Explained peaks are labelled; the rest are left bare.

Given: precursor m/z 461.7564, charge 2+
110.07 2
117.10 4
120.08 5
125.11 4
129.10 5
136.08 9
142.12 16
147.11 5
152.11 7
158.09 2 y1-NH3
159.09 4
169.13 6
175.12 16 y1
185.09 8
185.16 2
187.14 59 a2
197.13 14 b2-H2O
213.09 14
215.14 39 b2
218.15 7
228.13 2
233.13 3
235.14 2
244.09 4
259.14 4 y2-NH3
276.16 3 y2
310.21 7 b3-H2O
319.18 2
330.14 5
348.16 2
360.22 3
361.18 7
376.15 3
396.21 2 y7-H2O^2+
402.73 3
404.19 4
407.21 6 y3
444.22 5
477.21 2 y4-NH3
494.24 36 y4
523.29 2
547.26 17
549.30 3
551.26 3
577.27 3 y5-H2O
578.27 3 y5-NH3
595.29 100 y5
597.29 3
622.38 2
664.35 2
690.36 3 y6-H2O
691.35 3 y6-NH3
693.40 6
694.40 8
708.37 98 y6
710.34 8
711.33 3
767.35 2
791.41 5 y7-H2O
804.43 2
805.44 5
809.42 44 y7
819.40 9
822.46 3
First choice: LTITSMTR, 99%
Precursor mass error: +3.1 ppm; Share of listed intensity explained: 67%; Cleavages seen: 7 of 7; Source protein: Dolichyl-diphosphooligosaccharide--protein glycosyltransferase subunit 1 (Rpn1, P07153); Position in protein: 223-230; Taxon: Rattus norvegicus; Specificity: one end was not made by the enzyme; Stretches of unproven order: none

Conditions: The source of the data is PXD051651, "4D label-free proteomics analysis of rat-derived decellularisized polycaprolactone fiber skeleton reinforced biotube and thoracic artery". Organism(s): Rattus norvegicus. Sample details: material: decellularized polycaprolactone fiber reinforced biotube. The digestion used trypsin. These are HCD spectra acquired on Orbitrap Fusion.